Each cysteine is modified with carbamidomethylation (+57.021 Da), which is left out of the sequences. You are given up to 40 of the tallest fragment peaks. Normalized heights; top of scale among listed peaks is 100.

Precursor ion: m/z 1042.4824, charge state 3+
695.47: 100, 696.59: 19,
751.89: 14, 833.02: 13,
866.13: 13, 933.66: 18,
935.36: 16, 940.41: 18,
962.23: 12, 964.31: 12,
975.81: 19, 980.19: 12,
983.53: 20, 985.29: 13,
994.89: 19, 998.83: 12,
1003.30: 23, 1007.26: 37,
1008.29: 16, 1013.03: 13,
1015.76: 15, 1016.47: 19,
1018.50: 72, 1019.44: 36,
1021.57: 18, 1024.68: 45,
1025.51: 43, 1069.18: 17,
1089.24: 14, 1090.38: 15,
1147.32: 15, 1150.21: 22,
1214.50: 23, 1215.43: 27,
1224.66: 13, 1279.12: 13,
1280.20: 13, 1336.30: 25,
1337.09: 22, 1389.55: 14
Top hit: SGYFNEEM(ox)EEYVEIPSDSGITFNVKPK [high]
PTMs: oxidation on M8; Calculated monoisotopic mass: 3124.4223 Da; Error: +1.0 ppm; Intensity explained: 41%; Backbone bonds with an ion: 9 of 26; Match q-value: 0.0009; Measured neutral mass: 3124.425 Da
Peak labels:
695.47: 100 y13²⁺, 696.59: 19 ?,
751.89: 14 y14²⁺, 833.02: 13 ?,
866.13: 13 y16²⁺, 933.66: 18 ?,
935.36: 16 ?, 940.41: 18 y24³⁺,
962.23: 12 ?, 964.31: 12 ?,
975.81: 19 ?, 980.19: 12 ?,
983.53: 20 ?, 985.29: 13 ?,
994.89: 19 ?, 998.83: 12 ?,
1003.30: 23 ?, 1007.26: 37 ?,
1008.29: 16 ?, 1013.03: 13 ?,
1015.76: 15 ?, 1016.47: 19 ?,
1018.50: 72 b17²⁺, 1019.44: 36 ?,
1021.57: 18 ?, 1024.68: 45 ?,
1025.51: 43 ?, 1069.18: 17 ?,
1089.24: 14 ?, 1090.38: 15 b19²⁺ or y10,
1147.32: 15 b20²⁺, 1150.21: 22 y20²⁺,
1214.50: 23 y21²⁺ or b10-H2O, 1215.43: 27 b10-NH3,
1224.66: 13 ?, 1279.12: 13 y22²⁺,
1280.20: 13 ?, 1336.30: 25 y23²⁺,
1337.09: 22 ?, 1389.55: 14 y13

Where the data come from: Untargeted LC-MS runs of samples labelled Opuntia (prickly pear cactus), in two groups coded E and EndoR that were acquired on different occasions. The protease used was trypsin. Peptides were fragmented with CID. Expect fragment mass errors of up to 0.5 m/z.